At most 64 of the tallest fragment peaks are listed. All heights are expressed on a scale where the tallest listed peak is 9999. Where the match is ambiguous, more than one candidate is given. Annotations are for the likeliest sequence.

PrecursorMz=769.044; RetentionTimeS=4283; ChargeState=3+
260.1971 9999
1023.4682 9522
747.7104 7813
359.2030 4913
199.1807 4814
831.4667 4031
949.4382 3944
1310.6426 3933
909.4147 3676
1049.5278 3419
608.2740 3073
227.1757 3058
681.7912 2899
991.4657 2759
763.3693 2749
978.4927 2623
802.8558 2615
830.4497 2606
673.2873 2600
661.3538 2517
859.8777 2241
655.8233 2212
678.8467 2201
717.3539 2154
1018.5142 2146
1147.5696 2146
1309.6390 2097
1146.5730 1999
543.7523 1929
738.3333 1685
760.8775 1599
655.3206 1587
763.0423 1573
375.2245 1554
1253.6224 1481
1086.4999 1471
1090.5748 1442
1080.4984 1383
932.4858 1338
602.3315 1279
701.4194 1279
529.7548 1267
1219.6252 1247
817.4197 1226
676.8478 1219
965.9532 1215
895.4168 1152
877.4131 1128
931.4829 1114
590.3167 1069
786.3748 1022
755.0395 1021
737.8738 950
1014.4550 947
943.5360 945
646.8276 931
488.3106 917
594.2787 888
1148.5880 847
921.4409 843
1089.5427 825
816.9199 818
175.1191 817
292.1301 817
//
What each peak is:
* 260.1971 = y2 +LK
* 375.2245 = y3 +D
* 488.3106 = y4 +I
* 701.4194 = y7 +GGV
* 1090.5748 = y10 +M[+15.9949]IE
* 1219.6252 = y11 +E
* 678.8467 = y12^2 +H
* 816.9199 = y14^2 +LY
* 673.2873 = b6
* 786.3748 = b7 +L
* 949.4382 = b8 +Y
* 1086.4999 = b9 +H
* 543.7523 = b9^2
* 608.2740 = b10^2 +E
* 681.7912 = b11^2 +M[+15.9949]
* 738.3333 = b12^2 +I
* 802.8558 = b13^2 +E
* 859.8777 = b15^2 +GG
* 909.4147 = b16^2 +V
* 965.9532 = b17^2 +I
* 1023.4682 = b18^2 +D
* 1014.4550 = b18-18^2
* 359.2030 = a3
* 921.4409 = a8
* 747.7104 = precursor-64^3
* 763.0423 = precursor-18^3
* 763.3693 = precursor-17^3
* 817.4197 = y14^2 iso1
Top candidate: TREGNDLYHEM[+15.9949]IEGGVIDLK, high, 99%
PTMs: oxidation on M11 | Monoisotopic mass: 2304.1056 Da | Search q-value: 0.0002 | Stretches of unproven order: T1-D6, L19-K20

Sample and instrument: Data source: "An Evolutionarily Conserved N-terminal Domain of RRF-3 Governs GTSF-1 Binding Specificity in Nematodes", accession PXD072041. Species in the dataset: Caenorhabditis briggsae and Pristionchus pacificus. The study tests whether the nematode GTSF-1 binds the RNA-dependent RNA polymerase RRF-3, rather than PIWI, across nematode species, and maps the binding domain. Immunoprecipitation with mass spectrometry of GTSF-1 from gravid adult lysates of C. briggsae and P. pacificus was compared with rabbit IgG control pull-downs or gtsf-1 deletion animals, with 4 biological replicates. Sample details: material: whole animals (gravid adults); genotype: wild type; treatment: IgG control (rabbit IgG); time: adult; extract: immunoprecipitation. Proteins were proteolysed with trypsin. These are HCD spectra acquired on Q Exactive Plus.